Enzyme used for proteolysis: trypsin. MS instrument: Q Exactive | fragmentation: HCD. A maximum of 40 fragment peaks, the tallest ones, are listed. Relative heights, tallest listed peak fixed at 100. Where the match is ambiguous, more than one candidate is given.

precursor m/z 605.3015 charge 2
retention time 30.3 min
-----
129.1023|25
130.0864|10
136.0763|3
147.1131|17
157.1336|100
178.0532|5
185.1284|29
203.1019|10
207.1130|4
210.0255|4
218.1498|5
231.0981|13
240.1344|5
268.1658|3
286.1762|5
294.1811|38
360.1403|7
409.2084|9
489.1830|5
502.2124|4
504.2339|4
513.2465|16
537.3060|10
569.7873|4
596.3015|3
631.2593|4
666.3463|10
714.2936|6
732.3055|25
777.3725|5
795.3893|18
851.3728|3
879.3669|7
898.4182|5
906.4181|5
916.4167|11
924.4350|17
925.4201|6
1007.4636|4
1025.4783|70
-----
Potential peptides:
  AITEEEKDFK	0.99
Modified residues: none
Chemical formula: C53H84N12O20
Monoisotopic mass: 1208.5925 Da
Mass error: -3.3 ppm
Observed mass: 1208.588 Da
Residues the ladder does not order: none
Fragment assignments:
m/z 147.1131: y1
m/z 294.1811: y2
m/z 409.2084: y3
m/z 537.3060: y4
m/z 666.3463: y5
m/z 795.3893: y6
m/z 924.4350: y7
m/z 1025.4783: y8
m/z 513.2465: y8++
m/z 569.7873: y9++
m/z 185.1284: b2
m/z 286.1762: b3
m/z 129.1023: y1-H2O
m/z 130.0864: y1-NH3
m/z 777.3725: y6-H2O
m/z 906.4181: y7-H2O
m/z 1007.4636: y8-H2O
m/z 504.2339: y8-H2O++
m/z 268.1658: b3-H2O
m/z 898.4182: b8-H2O
m/z 157.1336: a2
m/z 596.3015: precursor-H2O++
m/z 203.1019: int TE-CO
m/z 231.0981: int TE
m/z 360.1403: int TEE
m/z 489.1830: int TEEE
m/z 502.2124: int EEKD